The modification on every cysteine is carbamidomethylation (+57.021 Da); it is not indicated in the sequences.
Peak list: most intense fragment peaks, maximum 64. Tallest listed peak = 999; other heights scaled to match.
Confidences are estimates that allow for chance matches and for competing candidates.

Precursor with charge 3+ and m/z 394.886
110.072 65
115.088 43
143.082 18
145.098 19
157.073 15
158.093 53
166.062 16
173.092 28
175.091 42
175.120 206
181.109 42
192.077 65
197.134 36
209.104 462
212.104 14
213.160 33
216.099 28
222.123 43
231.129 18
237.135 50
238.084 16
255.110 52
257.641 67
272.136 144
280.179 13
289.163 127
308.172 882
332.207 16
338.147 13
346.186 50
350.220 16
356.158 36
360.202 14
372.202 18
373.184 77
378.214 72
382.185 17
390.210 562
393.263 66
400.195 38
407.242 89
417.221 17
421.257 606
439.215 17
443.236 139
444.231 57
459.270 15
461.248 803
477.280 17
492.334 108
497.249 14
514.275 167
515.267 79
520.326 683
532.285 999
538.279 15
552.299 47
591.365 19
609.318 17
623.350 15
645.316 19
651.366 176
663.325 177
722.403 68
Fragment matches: y1 +R = 175.120; y2 +N = 289.163; y3 +T = 390.210; y4 +A = 461.248; y4 2+ = 231.129; y5 +A = 532.285; y6 +M = 663.325; b2 +AH = 209.104; b3 +V = 308.172; b4 +I = 421.257; b5 +V = 520.326; b6 +M = 651.366; b7 +A = 722.403; y1-NH3 = 158.093; y2-NH3 = 272.136; y3-H2O = 372.202; y3-NH3 = 373.184; y4-H2O = 443.236; y4-H2O 2+ = 222.123; y5-H2O = 514.275; y5-H2O 2+ = 257.641; y6-H2O = 645.316; a2 = 181.109; a3 = 280.179; a4 = 393.263; a5 = 492.334; int. AA-CO = 115.088; int. AA = 143.082; int. AT-CO = 145.098; int. AT = 173.092; int. VI = 213.160; int. TN = 216.099; int. HV = 237.135; int. HVI = 350.220; imm H = 110.072
Proposed sequence: AHVIVMAATNR
Match probability: 0.99
Formula: C50H87N17O14S; Intensity explained: 88%; Protein: Transitional endoplasmic reticulum ATPase (VCP, P55072); Protein's organism: Homo sapiens; Neutral mass: 1181.636 Da; Order taken from the database: A1-H2

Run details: Sample: Homo sapiens. Proteolysis was carried out with trypsin. Fragmentation was carried out by HCD.